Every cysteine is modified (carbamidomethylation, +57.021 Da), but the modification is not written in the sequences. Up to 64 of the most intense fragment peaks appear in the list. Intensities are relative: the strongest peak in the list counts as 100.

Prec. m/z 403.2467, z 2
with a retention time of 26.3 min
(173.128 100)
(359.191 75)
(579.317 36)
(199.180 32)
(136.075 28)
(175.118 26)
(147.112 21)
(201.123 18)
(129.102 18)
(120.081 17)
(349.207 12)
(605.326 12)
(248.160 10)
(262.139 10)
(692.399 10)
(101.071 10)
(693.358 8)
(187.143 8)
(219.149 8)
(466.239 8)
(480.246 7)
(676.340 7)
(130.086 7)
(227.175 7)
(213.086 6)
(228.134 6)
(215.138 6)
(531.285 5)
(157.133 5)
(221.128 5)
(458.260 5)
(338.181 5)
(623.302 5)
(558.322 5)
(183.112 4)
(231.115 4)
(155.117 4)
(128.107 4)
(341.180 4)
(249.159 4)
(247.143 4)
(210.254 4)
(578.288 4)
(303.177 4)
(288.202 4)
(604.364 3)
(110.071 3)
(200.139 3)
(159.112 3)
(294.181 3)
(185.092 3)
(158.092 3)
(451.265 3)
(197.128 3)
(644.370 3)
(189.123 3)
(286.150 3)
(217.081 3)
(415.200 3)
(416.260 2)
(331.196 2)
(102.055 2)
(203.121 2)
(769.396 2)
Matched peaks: 147.112 -> y1, 248.160 -> y2, 349.207 -> y3, 480.246 -> y4, 579.317 -> y5, 692.399 -> y6, 227.175 -> b2, 129.102 -> y1-H2O, 130.086 -> y1-NH3, 331.196 -> y3-H2O, 199.180 -> a2
Matches:
1) IIVMTTK | 99%
Modifications: none
Theoretical neutral mass: 804.4779 Da
Error: +1.2 ppm
Intensity explained: 25%
Bond coverage: 6 of 6
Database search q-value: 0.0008
Protein: protein-tyrosine-phosphatase (LOC116294928, A0A6P8HSR6)
Residues the ladder does not order: none

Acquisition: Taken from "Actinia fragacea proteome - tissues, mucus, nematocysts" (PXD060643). The sample was taken from Actinia fragacea. The sample: material: nematocysts; extract: SDT buffer protein extract, trypsin digest. Peptides were generated by digestion with trypsin. The experiment used Q Exactive HF as its mass spectrometer.